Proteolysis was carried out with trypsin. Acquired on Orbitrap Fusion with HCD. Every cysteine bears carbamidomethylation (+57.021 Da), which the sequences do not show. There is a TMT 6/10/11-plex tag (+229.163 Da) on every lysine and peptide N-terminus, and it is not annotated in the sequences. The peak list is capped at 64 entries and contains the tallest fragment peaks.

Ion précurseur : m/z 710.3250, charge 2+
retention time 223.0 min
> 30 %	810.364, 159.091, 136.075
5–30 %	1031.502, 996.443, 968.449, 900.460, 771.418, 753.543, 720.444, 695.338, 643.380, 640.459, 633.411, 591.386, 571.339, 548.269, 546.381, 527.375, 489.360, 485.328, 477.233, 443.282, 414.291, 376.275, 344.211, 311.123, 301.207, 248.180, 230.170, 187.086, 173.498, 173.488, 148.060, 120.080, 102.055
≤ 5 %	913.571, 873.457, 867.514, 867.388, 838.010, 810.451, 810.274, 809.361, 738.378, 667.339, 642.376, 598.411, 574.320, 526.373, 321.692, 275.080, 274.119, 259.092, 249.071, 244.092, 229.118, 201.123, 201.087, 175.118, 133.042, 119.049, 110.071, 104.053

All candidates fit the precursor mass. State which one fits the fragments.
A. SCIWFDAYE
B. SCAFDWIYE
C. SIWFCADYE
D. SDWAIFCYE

Option B, SCAFDWIYE.

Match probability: 0.99
Explained peaks: 148.060 y1; 311.123 y2; 477.233 b2; 548.269 b3; 695.338 b4; 810.364 b5; 996.443 b6; 667.339 a4; 968.449 a6; 102.055 Imm-E; 120.080 Imm-F; 133.042 Imm-C(cam); 136.075 Imm-Y; 159.091 Imm-W; 230.170 cleaved tag